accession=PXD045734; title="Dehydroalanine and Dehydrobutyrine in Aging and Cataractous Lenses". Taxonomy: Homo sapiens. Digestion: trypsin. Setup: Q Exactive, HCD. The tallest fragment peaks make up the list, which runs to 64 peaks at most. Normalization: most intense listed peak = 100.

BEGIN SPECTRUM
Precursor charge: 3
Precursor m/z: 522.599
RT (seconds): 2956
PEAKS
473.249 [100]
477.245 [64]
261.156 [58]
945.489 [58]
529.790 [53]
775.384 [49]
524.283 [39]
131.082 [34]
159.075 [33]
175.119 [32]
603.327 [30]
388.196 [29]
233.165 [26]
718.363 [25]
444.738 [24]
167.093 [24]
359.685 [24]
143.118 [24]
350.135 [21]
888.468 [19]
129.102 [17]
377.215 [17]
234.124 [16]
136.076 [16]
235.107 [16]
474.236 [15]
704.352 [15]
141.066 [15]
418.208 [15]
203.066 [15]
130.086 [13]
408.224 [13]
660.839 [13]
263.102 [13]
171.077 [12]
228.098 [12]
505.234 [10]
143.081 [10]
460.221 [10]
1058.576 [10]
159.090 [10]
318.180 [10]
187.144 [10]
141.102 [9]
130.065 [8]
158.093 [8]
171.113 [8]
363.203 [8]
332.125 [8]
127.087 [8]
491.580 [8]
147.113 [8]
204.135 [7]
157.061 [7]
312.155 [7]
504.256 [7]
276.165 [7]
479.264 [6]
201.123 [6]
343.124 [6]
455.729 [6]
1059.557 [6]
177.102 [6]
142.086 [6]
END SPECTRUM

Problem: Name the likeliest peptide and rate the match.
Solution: GTSDFLGLGH[Carbamidomethyl]FTTR 90%

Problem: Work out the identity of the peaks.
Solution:
131.082  a2
141.066  b2-H2O
143.118  internal LG-CO
158.093  y1-NH3
159.075  b2
171.113  internal LG
175.119  y1
203.066  internal SD
228.098  b3-H2O
235.107  internal DF-CO
263.102  internal DF
276.165  y2
318.180  internal FLG
332.125  internal SDF-H2O
343.124  b4-H2O
350.135  internal SDF
359.685  y5^2+
377.215  y3
388.196  y6^2+
444.738  y7^2+
473.249  y8^2+
524.283  y4
529.790  y9^2+
603.327  y10^2+
660.839  y11^2+
704.352  y12^2+
718.363  y5
775.384  y6
888.468  y7
945.489  y8
1058.576  y9

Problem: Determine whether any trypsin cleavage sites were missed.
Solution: No site was missed.